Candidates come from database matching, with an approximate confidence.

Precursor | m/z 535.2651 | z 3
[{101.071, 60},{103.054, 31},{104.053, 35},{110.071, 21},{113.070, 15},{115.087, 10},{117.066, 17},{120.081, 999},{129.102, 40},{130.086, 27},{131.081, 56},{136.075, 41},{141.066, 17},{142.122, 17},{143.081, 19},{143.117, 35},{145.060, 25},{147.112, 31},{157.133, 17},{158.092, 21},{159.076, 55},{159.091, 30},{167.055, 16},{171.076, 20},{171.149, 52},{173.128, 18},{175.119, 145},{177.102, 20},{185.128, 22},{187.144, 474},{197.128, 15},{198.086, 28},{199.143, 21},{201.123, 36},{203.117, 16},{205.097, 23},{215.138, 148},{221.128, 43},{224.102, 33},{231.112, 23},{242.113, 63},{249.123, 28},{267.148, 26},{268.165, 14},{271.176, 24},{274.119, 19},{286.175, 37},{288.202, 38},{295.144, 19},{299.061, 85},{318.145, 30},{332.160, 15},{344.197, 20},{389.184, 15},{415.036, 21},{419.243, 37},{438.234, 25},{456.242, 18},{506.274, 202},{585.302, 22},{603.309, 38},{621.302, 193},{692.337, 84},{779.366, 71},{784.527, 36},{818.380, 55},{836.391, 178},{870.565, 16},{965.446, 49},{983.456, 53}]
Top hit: TLASTFFGSADSMIR
Confidence: 99%
Chemical formula: C70H110N18O23S
Calculated mass: 1602.7712 Da
Error: +1.4 ppm
Explained intensity: 77%
Bond coverage: 11 of 14
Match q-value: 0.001
Measured neutral mass: 1602.773 Da
Residues whose order the peaks leave open: T1-L2, S4-F6
Marked peaks: immonium F = 120.081, a(2) = 187.144, y(4) = 506.274, y(5) = 621.302, y(8) = 836.391, b(2) = 215.138, y(1) = 175.119, y(6) = 692.337, y(7) = 779.366, AS-CO internal = 131.081, y(8)-H2O = 818.380, AS internal = 159.076, y(9) = 983.456, y(9)-H2O = 965.446, TF-CO internal = 221.128, y(2) = 288.202, b(6)-H2O = 603.309, y(3) = 419.243, b(3) = 286.175, immonium M = 104.053, TF internal = 249.123, FF-CO internal = 267.148, GS internal = 145.060, y(2)-NH3 = 271.176, TF-H2O internal = 231.112, FG internal = 205.097, LA internal = 185.128, y(1)-NH3 = 158.092, FG-CO internal = 177.102, FF internal = 295.144, b(5)-H2O = 456.242, LA-CO internal = 157.133, GS-CO internal = 117.066, AS-H2O internal = 141.066, b(2)-H2O = 197.128, SMI internal = 332.160, b(3)-H2O = 268.165

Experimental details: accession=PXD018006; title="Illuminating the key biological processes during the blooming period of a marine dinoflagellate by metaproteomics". Sampled organism(s): Prorocentrum donghaiense. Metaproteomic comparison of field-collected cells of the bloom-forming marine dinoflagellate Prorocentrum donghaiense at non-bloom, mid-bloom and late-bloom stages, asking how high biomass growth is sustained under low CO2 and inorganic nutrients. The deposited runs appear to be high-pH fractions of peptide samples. Recorded for this sample: material: cells (field phytoplankton); setting: coastal sea, dinoflagellate bloom area; extract: tryptic peptides, high-pH reversed-phase fraction. Digestion was done with trypsin. Instrument: Q Exactive HF; fragmentation: HCD.